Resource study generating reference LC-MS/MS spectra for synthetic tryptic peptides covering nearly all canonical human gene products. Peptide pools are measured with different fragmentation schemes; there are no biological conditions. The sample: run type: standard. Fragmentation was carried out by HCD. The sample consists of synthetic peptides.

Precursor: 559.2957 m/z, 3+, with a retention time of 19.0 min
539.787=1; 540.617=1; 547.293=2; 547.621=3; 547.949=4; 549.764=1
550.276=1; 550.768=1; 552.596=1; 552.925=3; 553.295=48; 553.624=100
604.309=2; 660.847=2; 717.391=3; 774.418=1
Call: QNLLEHEKIHTGEK
Reliability: good
Competing matches: -
Molecular formula: C72H118N22O24; Theoretical neutral mass: 1674.8689 Da; Error: -2.2 ppm; Share of listed intensity explained: 90%; Observed mass: 1674.865 Da
Fragment ions: 539.79 y9(2+), 553.30 b9(2+), 553.62 precursor-NH3(3+), 604.31 y10(2+), 660.85 y11(2+), 717.39 y12(2+), 774.42 y13(2+)